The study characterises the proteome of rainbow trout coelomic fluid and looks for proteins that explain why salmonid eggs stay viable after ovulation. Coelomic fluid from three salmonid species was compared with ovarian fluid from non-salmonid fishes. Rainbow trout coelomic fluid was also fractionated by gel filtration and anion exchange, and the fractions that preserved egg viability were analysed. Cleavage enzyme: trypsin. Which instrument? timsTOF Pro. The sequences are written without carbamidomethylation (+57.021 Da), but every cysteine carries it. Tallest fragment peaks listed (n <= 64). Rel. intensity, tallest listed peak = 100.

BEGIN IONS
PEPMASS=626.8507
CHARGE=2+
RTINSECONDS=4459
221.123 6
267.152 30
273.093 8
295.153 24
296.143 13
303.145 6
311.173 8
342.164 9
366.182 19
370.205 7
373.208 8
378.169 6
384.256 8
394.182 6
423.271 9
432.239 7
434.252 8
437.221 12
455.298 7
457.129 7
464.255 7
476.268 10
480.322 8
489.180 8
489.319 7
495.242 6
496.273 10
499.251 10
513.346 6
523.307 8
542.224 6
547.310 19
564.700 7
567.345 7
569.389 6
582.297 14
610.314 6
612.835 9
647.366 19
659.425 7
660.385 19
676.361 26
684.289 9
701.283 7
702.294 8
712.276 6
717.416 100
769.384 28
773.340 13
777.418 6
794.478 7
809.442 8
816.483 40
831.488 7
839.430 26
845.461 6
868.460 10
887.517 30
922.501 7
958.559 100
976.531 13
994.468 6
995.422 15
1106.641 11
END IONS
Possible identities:
- FFAAVGLALSEK, probability 99%
Monoisotopic mass: 1251.6863 Da; Error: +0.4 ppm; Source protein: Hemoglobin, alpha embryonic 5 (LOC116044345, A0A8C9ZAR4); Position in protein: 130-141; Observed mass: 1251.687 Da; Stretches of unproven order: L9-K12
Assignments: {"267.152": "a2", "366.182": "b3", "437.221": "b4", "476.268": "y4", "547.310": "y5", "660.385": "y6", "717.416": "y7", "777.418": "b8", "816.483": "y8", "887.517": "y9", "958.559": "y10"}